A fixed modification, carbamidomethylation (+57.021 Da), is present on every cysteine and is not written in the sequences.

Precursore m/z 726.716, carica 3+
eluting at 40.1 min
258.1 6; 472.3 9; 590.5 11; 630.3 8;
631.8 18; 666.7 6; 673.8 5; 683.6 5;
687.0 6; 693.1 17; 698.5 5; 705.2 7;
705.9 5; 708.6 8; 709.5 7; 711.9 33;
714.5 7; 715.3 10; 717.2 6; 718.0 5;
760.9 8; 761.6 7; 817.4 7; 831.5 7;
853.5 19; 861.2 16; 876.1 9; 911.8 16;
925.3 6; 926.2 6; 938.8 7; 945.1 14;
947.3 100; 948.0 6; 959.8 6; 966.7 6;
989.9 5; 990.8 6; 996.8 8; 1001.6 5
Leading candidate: WVATSLLLDHQVPEEERR [high, 90%]
Elemental formula: C96H152N28O30
Matched intensity: 42%
Bonds covered: 7 of 17
Protein: Chaperone protein DNAJ, putative (Tb07.29K4.580, Q57VS0)
Protein positions: 482-499
Organism: Trypanosoma brucei
Measured neutral mass: 2177.126 Da
Residues whose order the peaks leave open: L7-D9, H10-R18
Ions assigned: 590.5 (y9²⁺) | 760.9 (y12²⁺) | 817.4 (y13²⁺) | 861.2 (y14²⁺) | 911.8 (y15²⁺) | 947.3 (y16²⁺) | 631.8 (y16³⁺) | 996.8 (y17²⁺) | 258.1 (a2)

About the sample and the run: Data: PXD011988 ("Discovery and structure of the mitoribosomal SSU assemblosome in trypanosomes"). Derived from Trypanosoma brucei brucei TREU927. Sample conditions: strain: TREU927; material: affinity-purified mitoribosomal small subunit assembly intermediate. Protease: trypsin. The instrument was LTQ Orbitrap Elite. Fragments were measured at unit resolution, so match them within 0.5 m/z.